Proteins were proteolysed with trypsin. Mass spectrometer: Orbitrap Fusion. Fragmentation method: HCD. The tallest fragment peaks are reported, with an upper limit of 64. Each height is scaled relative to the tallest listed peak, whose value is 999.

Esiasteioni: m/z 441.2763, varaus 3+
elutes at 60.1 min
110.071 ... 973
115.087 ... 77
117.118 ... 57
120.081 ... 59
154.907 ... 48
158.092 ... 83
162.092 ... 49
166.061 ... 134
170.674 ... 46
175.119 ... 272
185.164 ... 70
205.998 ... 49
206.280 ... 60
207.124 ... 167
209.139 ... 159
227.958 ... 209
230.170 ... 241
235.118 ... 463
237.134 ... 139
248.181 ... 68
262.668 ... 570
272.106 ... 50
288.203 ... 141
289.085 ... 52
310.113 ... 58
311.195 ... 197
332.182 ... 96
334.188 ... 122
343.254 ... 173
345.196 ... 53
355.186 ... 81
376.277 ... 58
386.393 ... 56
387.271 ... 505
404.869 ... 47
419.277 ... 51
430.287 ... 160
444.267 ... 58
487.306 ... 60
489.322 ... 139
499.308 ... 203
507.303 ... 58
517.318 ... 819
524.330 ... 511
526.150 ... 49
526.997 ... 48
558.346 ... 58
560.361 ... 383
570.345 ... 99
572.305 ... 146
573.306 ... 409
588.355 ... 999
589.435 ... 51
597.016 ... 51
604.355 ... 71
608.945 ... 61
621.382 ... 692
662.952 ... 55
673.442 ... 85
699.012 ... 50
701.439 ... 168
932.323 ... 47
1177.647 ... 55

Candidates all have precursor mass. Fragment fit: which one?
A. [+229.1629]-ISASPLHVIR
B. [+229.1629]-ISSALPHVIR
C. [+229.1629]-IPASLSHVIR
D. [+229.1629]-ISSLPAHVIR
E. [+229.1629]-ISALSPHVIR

B, [+229.1629]-ISSALPHVIR. How many b and y ions match? 8 for A, 12 for B, 6 for C, 8 for D and 10 for E.

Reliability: 0.99
Peak labels: y1 = 175.119, y2 = 288.203, y3 = 387.271, y4 = 524.330, y4^2 = 262.668, y5 = 621.382, y5^2 = 311.195, b1 = 343.254, b2 = 430.287, b3 = 517.318, b4 = 588.355, b5 = 701.439, y1-NH3 = 158.092, y4-NH3 = 507.303, y5-NH3 = 604.355, b3-H2O = 499.308, b4-H2O = 570.345, a3 = 489.322, a4 = 560.361, a5 = 673.442, int(PH-CO) = 207.124, int(HV-CO) = 209.139, int(PH) = 235.118, int(HV) = 237.134, int(PHV) = 334.188, imm(H) = 110.071, whole tag = 230.170